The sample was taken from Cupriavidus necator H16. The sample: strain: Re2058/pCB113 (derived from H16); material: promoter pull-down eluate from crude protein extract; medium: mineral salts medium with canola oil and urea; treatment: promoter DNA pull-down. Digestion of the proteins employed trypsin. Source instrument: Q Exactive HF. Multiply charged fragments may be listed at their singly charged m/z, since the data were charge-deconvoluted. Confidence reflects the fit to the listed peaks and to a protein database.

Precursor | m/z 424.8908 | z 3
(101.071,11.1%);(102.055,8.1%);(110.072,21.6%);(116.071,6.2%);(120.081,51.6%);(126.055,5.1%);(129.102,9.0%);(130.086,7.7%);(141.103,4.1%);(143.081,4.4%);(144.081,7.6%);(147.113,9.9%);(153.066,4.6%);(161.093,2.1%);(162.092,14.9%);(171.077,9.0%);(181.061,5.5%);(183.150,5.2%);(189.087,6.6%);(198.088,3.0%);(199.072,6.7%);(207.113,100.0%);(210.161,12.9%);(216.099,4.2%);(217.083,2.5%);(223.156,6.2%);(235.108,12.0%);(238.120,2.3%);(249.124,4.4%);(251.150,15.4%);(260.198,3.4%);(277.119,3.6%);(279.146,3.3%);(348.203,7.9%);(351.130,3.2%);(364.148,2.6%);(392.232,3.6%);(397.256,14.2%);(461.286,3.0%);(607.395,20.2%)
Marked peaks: 147.113 -> y1+; 260.198 -> y2+; 397.256 -> y3+; 607.395 -> y5+; 235.108 -> b2+; 364.148 -> b3+; 129.102 -> y1-H2O+; 130.086 -> y1-NH3+; 207.113 -> a2+; 161.093 -> internal ST-CO; 171.077 -> internal ST-H2O; 189.087 -> internal ST; 198.088 -> internal TN-H2O; 199.072 -> internal ES-H2O; 216.099 -> internal TN; 217.083 -> internal ES; 223.156 -> internal IH-CO; 249.124 -> internal FE-CO; 251.150 -> internal IH; 277.119 -> internal FE; 348.203 -> internal PIH; 461.286 -> internal PIHL; 102.055 -> immonium E; 110.072 -> immonium H; 120.081 -> immonium F
Rank 1: SFESTNPIHLK (prob. 0.99)
Monoisotopic mass: 1271.6510 Da | Error: -0.3 ppm | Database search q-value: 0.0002 | Source protein: Ferric uptake regulation protein (fur, Q0K502) | Position in protein: 8-18 | Organism: Cupriavidus necator